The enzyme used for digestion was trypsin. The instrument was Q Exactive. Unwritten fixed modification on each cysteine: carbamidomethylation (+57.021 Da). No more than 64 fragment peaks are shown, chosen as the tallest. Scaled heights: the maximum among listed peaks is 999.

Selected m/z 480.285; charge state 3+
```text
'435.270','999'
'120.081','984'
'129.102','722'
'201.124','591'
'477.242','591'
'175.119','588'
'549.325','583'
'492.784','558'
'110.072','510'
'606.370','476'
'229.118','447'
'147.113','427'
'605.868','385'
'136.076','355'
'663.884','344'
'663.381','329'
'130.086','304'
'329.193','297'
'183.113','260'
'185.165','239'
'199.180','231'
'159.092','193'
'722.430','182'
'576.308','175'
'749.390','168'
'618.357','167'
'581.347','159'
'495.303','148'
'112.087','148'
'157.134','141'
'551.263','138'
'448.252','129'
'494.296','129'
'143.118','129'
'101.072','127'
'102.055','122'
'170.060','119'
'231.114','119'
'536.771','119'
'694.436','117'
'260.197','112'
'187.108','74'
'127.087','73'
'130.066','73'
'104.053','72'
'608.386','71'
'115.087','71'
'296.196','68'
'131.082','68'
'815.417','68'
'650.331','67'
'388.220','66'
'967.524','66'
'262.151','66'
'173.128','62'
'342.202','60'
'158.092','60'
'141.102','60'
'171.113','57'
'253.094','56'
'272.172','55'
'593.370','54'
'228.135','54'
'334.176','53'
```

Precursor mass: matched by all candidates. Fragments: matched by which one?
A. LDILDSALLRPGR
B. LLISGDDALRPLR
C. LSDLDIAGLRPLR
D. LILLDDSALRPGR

A, peptide LDILDSALLRPGR.

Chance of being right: 99%
Assignments: 112.087 imm R-NH3 | 158.092 y1-NH3 | 175.119 y1 | 201.124 a2 | 229.118 b2 | 329.193 y3 | 342.202 b3 | 435.270 y8 2+ | 492.784 y9 2+ | 549.325 y10 2+ | 581.347 y5-NH3 | 605.868 y11 2+ | 606.370 y11 2+ isotope | 663.381 y12 2+ | 663.884 y12 2+ isotope | 694.436 y6-NH3 | 967.524 y9-NH3